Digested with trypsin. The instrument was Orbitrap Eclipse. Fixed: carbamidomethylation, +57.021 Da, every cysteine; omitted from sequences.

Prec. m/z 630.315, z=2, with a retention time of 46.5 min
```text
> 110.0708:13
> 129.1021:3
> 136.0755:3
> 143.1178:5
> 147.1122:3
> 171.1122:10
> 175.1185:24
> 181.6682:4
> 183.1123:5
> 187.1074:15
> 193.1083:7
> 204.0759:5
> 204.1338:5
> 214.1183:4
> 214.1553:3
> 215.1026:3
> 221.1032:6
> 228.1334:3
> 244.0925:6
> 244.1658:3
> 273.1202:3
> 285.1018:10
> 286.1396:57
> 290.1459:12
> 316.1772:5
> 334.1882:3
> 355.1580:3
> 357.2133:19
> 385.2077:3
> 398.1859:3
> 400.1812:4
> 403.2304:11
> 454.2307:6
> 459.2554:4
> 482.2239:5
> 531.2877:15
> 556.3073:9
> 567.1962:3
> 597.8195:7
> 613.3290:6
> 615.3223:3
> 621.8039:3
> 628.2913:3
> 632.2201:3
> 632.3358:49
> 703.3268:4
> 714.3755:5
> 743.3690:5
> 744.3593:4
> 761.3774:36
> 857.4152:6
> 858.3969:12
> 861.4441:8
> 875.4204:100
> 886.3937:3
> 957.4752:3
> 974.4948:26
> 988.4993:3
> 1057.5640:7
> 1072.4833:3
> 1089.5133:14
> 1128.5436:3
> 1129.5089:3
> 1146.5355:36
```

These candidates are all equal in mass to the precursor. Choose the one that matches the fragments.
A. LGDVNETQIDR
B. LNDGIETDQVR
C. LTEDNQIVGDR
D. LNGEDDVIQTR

LGDVNETQIDR, candidate A. Matching the b and y ions to the spectrum gives 14 for A, 6 for B, 3 for C and 3 for D.

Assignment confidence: 0.99
Peak identities: y(1) = 175.1185; y(2) = 290.1459; y(3) = 403.2304; y(4) = 531.2877; y(5) = 632.3358; y(6) = 761.3774; y(7) = 875.4204; y(8) = 974.4948; y(9) = 1089.5133; y(10) = 1146.5355; b(2) = 171.1122; b(3) = 286.1396; b(4) = 385.2077; b(6) = 628.2913; y(2)-NH3 = 273.1202; y(6)-H2O = 743.3690; y(7)-NH3 = 858.3969; y(9)-NH3 = 1072.4833; y(10)-NH3 = 1129.5089; b(5)-NH3 = 482.2239; a(2) = 143.1178; a(4) = 357.2133; p-NH3 2+ = 621.8039; internal DV-CO = 187.1074; internal VN = 214.1183; internal DV = 215.1026; internal NE = 244.0925